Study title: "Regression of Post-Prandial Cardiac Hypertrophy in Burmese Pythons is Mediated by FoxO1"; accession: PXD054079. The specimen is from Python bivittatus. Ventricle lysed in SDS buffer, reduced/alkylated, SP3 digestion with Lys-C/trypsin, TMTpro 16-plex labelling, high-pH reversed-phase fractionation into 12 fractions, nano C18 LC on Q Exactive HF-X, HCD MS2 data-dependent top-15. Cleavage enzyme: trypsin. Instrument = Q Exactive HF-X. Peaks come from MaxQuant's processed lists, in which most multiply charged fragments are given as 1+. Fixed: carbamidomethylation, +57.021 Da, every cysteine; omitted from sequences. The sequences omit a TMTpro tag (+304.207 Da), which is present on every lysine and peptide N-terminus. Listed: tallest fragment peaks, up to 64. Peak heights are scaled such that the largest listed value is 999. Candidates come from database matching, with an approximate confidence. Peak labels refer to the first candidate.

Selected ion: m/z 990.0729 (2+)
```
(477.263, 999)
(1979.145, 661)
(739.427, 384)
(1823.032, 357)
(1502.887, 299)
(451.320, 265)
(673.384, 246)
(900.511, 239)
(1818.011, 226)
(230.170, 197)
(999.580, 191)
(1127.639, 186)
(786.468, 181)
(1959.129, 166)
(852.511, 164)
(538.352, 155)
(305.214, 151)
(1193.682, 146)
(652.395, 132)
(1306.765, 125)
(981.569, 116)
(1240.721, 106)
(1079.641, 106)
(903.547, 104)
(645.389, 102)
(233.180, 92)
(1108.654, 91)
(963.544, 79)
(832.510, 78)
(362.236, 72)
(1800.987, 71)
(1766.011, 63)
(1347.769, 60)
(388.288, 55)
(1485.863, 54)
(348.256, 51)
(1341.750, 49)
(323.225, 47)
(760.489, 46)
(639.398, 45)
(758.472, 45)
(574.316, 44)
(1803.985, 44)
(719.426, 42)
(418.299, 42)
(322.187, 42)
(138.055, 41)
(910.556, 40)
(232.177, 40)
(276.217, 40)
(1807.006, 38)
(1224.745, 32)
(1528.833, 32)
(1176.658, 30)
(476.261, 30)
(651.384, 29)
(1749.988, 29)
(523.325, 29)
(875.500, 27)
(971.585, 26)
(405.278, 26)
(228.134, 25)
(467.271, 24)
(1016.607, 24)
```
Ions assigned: 228.134 int LN, 305.214 intact tag, 362.236 b1, 451.320 y1, 477.263 b2, 523.325 int PVLNV, 538.352 y2, 574.316 b3, 645.389 a4, 651.384 int PVLNVQ, 652.395 y3, 673.384 b4, 739.427 y4, 758.472 a5, 786.468 b5, 852.511 y5, 900.511 b6, 963.544 y6-NH3, 971.585 a7, 981.569 p-NH3²⁺, 999.580 b7, 1079.641 y7, 1127.639 b8, 1176.658 y8-NH3, 1193.682 y8, 1240.721 b9, 1306.765 y9, 1485.863 y11-NH3, 1502.887 y11, 1528.833 b12, 1979.145 p
Call: GDPVLNVQISNSK
Reliability: very high, 99%
Molecular formula: C74[13C]14H149N19[15N]4O27
Calculated monoisotopic mass: 1978.1344 Da
Mass error: -1.6 ppm
Intensity explained: 70%
Backbone bonds with an ion: 12 of 12
Protein match: Protein LYRIC (MTDH, A0A9F2WHS1)
Species: Python bivittatus
Measured neutral mass: 1978.131 Da
Residues the ladder does not order: none